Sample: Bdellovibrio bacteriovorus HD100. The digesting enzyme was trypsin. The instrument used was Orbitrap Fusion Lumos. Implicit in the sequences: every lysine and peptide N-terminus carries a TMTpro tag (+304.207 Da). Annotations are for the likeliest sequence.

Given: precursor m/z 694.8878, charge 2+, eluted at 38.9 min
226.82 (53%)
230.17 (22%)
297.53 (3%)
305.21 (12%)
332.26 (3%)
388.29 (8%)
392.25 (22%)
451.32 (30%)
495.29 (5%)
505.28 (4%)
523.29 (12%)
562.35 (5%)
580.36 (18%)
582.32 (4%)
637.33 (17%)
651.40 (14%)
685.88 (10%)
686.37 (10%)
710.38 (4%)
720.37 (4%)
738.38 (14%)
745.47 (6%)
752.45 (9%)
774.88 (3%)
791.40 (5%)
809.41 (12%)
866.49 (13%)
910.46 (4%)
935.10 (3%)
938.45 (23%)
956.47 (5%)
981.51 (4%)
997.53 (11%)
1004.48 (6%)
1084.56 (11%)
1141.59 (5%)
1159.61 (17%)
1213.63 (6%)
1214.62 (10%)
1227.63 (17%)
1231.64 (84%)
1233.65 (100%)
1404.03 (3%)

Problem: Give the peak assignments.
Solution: 451.32 = y1, 580.36 = y2, 651.40 = y3, 752.45 = y4, 866.49 = y5, 997.53 = y6, 392.25 = b1, 523.29 = b2, 637.33 = b3, 738.38 = b4, 809.41 = b5, 938.45 = b6, 562.35 = y2-H2O, 505.28 = b2-H2O, 720.37 = b4-H2O, 791.40 = b5-H2O, 495.29 = a2, 710.38 = a4, 910.46 = a6, 685.88 = p-H2O++, 686.37 = p-NH3++, 305.21 = cleaved tag

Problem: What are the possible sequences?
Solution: SMNTAEK
Confidence: high

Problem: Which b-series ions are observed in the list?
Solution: b1, b2, b3, b4, b5 and b6.

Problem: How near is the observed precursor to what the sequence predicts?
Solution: The calculated m/z equals 694.8886; accordingly, the error equals -1.2 ppm.

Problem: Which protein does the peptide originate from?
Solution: Cytochrome c domain-containing protein (Bd2327, Q6MKQ8), residues 69 to 75.